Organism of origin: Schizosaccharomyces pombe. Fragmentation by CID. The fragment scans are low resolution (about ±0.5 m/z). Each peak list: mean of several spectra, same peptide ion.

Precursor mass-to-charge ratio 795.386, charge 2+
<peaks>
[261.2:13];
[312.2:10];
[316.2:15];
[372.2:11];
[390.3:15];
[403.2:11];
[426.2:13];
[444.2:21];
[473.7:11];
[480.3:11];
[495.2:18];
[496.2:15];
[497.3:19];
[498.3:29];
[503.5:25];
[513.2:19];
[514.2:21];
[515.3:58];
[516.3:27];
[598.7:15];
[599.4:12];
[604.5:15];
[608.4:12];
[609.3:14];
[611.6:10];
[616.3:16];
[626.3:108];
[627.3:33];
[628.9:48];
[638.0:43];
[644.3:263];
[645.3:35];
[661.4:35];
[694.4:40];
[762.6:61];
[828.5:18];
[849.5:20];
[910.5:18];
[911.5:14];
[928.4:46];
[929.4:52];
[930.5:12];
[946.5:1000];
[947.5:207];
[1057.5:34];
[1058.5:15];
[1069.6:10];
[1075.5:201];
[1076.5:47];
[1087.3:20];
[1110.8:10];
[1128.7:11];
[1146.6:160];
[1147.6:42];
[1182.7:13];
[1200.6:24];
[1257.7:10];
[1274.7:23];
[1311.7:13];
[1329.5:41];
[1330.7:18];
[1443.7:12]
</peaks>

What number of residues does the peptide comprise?
Length: 15 residues.

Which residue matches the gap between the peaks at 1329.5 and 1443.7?
They sit 114.2 apart, and that matches asparagine (N) (residue mass 114.0).

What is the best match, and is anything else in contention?
1. SDIQAEPSTGTLENK (99%)

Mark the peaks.
946.5 [y9] | 644.3 [b6] | 947.5 [y9 iso1] | 1075.5 [y10] | 1146.6 [y11] | 626.3 [b6-18] | 515.3 [b5] | 929.4 [b9] | 628.9 [y12-18^2] | 1076.5 [y10 iso1] | 928.4 [y9-18] | 638.0 [y12^2] | 1147.6 [y11 iso1] | 1329.5 [b13] | 694.4 [y13^2] | 645.3 [b6 iso1] | 661.4 [y6] | 1057.5 [y10-18] | 498.3 [b5-17] | 503.5 [y4] | 1200.6 [b12] | 1274.7 [y12] | 444.2 [b4] | 849.5 [y8] | 1330.7 [b13 iso1] | 261.2 [y2] | 930.5 [b9 iso1] | 1443.7 [b14]

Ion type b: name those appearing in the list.
b4, b5, b6, b9, b12, b13 and b14.

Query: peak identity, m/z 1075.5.
The peak at m/z 1075.5 is assigned to y10, which represents the last 10 residues (EPSTGTLENK), charge 1+.